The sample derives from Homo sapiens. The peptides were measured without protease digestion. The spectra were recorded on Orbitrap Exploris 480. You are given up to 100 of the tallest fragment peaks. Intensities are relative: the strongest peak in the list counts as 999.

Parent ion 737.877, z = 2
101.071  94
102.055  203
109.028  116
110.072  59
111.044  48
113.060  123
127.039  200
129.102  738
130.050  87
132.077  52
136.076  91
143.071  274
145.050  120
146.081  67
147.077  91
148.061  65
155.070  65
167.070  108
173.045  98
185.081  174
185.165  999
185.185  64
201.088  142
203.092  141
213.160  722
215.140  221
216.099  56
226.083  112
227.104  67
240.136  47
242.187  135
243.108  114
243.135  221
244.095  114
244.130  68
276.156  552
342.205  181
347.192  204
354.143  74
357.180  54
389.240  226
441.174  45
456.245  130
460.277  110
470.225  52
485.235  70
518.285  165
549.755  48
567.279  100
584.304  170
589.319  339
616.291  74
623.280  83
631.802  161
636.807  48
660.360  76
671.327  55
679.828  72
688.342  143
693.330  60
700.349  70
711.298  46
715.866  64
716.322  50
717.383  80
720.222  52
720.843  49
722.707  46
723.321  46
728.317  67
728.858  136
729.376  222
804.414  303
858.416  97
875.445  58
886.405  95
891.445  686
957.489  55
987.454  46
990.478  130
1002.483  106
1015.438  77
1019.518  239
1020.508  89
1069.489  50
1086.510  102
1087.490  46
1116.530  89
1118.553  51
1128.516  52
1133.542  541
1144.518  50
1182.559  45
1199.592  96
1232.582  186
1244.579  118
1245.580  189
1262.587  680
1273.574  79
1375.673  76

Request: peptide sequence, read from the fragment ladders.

Precursor m/z 737.877 at 2+ works out to 1473.739 Da neutral mass.

The y ladder begins at 19.018 (water plus a proton) and is read from the C-terminus:
y1 148.061: +129.043 = E
y2 276.156: +128.095 = K
y3 389.240: +113.084 = L/I
y4 518.285: +129.045 = E
y5 589.319: +71.034 = A
y6 717.383: +128.064 = Q
y7 804.414: +87.031 = S
y8 891.445: +87.031 = S
y9 1019.518: +128.073 = Q
y10 1133.542: +114.024 = N
y11 1262.587: +129.045 = E
y12 1375.673: +113.086 = L/I
Final y -> MH+: 99.07 = V

From a start of one proton (1.007), the b ions read from the N-terminal end:
b2 213.160: +212.153 = a gap that could be L/I + V
b3 342.205: +129.045 = E
b4 456.245: +114.040 = N
b5 584.304: +128.059 = Q
b6 671.327: +87.023 = S
b ion 1086.510: +415.183 = an unassigned stretch
b ion 1199.592: +113.082 = L/I
Step from the last b ion to MH+ less water: 257.14 = a gap that could be E + K, or R + T

Assigned peptide VLENQSSQAELKE, theoretical mass 1473.731 Da. Telling L from I takes more than these masses.

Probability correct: 99%
Annotated peaks:
101.071 immonium Q
102.055 immonium E
130.050 y1-H2O
148.061 y1
185.165 a2
201.088 AE internal
213.160 b2
215.140 LE-CO internal
216.099 QS internal
226.083 EN-H2O internal
242.187 LK internal
243.108 NQ internal
243.135 LE internal
244.095 EN internal
276.156 y2
342.205 b3
357.180 LEN internal
389.240 y3
456.245 b4
485.235 LENQ internal
518.285 y4
567.279 y10^2+
584.304 b5
589.319 y5
623.280 y11-NH3^2+
631.802 y11^2+
671.327 b6
679.828 y12-NH3^2+
688.342 y12^2+
700.349 y6-NH3
717.383 y6
728.858 prec-H2O^2+
804.414 y7
891.445 y8
1002.483 y9-NH3
1019.518 y9
1069.489 b10-NH3
1086.510 b10
1116.530 y10-NH3
1133.542 y10
1182.559 b11-NH3
1199.592 b11
1244.579 y11-H2O
1245.580 y11-NH3
1262.587 y11
1375.673 y12